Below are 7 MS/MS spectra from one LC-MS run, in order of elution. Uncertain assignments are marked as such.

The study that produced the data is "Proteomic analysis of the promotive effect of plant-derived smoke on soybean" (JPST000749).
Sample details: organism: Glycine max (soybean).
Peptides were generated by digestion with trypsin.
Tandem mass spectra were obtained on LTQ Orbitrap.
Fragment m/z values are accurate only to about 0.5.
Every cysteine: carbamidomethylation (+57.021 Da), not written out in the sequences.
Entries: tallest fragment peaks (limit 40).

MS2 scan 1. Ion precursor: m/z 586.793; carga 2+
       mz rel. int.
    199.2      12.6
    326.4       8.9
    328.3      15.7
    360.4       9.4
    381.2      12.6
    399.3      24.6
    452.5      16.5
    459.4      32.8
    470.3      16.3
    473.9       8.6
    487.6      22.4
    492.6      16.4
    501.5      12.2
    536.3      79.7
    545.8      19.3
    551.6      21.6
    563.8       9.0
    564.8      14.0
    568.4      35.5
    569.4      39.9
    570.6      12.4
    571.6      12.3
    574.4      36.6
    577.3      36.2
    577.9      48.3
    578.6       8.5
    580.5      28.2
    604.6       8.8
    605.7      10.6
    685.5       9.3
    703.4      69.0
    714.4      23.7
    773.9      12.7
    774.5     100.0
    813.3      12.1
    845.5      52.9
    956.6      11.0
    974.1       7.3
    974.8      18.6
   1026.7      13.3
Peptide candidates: {"TPEAAEDVNVK": "99%"}
Calculated monoisotopic mass: 1171.5721 Da
Identified fragments:
774.5  y7
536.3  y10 2+
703.4  y6
845.5  y8
577.9  prec-H2O 2+
574.4  y5
459.4  y4
399.3  b4
714.4  b7
470.3  b5
328.3  b3
1026.7  b10
381.2  b4-H2O
199.2  b2
813.3  b8
956.6  y9-H2O
360.4  y3

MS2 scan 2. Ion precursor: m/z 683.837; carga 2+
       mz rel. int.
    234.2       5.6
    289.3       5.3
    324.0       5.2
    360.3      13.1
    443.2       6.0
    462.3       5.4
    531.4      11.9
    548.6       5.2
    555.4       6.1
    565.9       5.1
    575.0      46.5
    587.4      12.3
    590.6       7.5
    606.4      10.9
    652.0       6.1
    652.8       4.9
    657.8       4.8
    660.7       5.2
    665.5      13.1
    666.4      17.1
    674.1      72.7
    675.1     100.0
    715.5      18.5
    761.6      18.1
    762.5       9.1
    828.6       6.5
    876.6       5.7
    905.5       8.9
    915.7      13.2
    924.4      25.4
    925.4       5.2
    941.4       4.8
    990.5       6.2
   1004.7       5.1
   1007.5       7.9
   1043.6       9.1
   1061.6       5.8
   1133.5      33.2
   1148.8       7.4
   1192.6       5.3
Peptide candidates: {"AFSHYGEIVESK": "95%"}
Calculated monoisotopic mass: 1365.6565 Da
Identified fragments:
675.1  prec-H2O 2+
575.0  y10 2+
1133.5  b10
924.4  y8
761.6  y7
531.4  y9 2+
606.4  b5
1043.6  y9-H2O
762.5  y7 M+1
905.5  b8
443.2  b4
1061.6  y9
234.2  y2
462.3  y4
1192.6  a11
925.4  y8 M+1
1004.7  b9
565.9  y10-H2O 2+

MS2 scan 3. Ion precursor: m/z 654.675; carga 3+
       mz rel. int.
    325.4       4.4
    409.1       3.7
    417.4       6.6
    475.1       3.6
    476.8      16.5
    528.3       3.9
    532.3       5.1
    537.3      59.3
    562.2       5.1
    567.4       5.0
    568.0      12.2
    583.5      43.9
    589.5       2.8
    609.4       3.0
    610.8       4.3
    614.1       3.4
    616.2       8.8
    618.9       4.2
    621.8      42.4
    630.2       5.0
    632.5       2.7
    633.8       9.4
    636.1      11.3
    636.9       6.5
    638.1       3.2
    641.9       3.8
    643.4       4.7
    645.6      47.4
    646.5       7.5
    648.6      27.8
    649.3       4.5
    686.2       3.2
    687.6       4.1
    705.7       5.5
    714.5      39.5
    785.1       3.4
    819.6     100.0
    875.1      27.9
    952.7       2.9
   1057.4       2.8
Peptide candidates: {"VPQPLPPVADDCEQLRK": "90%"}
Calculated monoisotopic mass: 1961.0040 Da
Identified fragments:
819.6  y14 2+
645.6  b12 2+
621.8  y16 3+
714.5  y12 2+
648.6  prec-H2O 3+
476.8  y12 3+
568.0  y9 2+
417.4  y6 2+
532.3  y8 2+
632.5  b6

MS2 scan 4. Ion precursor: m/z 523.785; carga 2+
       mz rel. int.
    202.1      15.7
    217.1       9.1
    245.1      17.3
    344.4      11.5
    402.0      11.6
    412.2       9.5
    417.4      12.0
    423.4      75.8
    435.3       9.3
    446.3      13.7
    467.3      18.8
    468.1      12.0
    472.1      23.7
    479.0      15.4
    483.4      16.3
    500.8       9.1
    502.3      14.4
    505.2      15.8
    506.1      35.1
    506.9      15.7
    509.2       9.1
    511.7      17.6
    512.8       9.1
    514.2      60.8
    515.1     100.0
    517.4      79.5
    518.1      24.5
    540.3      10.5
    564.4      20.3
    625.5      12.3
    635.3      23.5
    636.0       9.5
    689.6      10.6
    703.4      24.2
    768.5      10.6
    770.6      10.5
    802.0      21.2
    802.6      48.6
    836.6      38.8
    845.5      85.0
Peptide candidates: {"SNPIAFLER": "60%", "something unlisted": "40%"}
Identified fragments:
515.1  prec-H2O 2+
845.5  y7
423.4  y7 2+
635.3  y5
564.4  y4
483.4  b5
202.1  b2
417.4  y3
412.2  b4

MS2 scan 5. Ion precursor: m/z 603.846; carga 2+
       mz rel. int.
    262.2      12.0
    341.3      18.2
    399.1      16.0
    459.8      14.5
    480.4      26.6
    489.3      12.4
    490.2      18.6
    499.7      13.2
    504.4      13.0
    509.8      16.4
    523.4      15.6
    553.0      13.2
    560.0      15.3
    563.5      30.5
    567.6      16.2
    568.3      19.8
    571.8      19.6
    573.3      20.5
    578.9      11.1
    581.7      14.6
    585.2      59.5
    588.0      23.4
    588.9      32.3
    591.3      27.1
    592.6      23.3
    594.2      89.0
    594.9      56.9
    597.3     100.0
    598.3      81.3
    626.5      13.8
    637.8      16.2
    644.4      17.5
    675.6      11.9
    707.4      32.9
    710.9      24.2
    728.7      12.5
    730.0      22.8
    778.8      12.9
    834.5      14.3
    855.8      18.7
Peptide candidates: no reliable match

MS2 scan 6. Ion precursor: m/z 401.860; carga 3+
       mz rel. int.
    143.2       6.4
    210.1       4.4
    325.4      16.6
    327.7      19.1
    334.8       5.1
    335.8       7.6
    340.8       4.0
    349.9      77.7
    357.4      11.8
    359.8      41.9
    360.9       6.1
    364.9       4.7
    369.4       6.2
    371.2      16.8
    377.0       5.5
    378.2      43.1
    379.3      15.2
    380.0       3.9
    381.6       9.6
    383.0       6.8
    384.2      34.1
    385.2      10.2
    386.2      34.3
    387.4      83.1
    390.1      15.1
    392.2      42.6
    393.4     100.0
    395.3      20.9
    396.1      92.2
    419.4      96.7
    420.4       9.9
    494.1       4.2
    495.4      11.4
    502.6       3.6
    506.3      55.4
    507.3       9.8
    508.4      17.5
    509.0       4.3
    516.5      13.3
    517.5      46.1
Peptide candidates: no peptide assigned

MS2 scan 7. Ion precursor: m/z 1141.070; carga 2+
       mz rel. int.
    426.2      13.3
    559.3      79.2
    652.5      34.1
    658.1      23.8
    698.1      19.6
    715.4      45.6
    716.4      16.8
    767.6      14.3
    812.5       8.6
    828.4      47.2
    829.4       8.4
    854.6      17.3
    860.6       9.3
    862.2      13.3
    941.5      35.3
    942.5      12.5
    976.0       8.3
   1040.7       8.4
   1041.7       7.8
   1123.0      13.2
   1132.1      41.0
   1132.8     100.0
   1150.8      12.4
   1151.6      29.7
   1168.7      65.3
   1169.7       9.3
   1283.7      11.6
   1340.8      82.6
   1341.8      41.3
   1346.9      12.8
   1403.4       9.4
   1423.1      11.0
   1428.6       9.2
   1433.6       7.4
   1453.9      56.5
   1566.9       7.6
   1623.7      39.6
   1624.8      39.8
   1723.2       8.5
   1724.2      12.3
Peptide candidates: {"(pyro)-QGYNIVGIIGDQWSDLLGGHR": "99%"}
Calculated monoisotopic mass: 2280.1287 Da
Identified fragments:
1340.8  y12
559.3  b5
1168.7  y10
1453.9  y13
828.4  b8
715.4  b7
1341.8  y12 M+1
1132.1  prec-H2O 2+
1624.8  y15 M+1
1623.7  y15
941.5  b9
652.5  y6
1151.6  y10-NH3
854.6  y8
716.4  b7 M+1
767.6  y7
426.2  y4
862.2  y16 2+
942.5  b9 M+1
1150.8  y10-H2O
1283.7  y11
1169.7  y10 M+1
812.5  y15 2+
1723.2  y16
1040.7  y9
829.4  b8 M+1
976.0  y18 2+
1566.9  y14